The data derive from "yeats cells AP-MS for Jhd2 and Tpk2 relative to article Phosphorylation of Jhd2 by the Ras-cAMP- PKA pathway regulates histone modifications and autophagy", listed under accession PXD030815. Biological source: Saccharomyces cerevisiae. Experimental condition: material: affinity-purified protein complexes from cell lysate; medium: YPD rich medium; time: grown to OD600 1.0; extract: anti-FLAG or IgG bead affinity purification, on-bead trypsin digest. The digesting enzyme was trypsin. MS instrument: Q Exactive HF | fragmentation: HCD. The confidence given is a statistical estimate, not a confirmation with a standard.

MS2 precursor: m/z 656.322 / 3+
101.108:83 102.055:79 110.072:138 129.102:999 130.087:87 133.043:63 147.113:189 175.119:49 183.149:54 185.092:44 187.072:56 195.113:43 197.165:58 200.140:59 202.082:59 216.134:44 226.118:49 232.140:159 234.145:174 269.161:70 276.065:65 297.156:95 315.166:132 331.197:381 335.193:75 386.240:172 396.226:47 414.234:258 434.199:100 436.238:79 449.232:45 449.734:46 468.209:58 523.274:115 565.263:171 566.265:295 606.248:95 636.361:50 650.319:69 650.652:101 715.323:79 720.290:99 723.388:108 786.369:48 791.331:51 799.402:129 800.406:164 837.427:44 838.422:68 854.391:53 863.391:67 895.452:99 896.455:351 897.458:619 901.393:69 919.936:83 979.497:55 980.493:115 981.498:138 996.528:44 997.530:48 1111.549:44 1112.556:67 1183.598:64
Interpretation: KLEENKEEEN(deam)SLSTTSK - 65% / KLEEN(deam)KEEENSLSTTSK - 30%
Same sequence; the site is what is uncertain.
Source protein: Histone deacetylase HDA1 (HDA1, P53973)
Location: 21-37
Taxon: Saccharomyces cerevisiae
Fragment ions for the leading candidate:
* 101.11 = a1
* 102.06 = immonium E
* 129.10 = y1-18
* 130.09 = y1-17
* 147.11 = y1
* 216.13 = y2-18
* 234.15 = y2
* 335.19 = y3
* 436.24 = y4
* 523.27 = y5
* 565.26 = b9^2+
* 636.36 = y6
* 650.32 = precursor-18^3+
* 650.65 = precursor-17^3+
* 723.39 = y7
* 838.42 = y8
* 854.39 = y15-18^2+
* 863.39 = y15^2+
* 919.94 = y16^2+
* 1111.55 = b9-18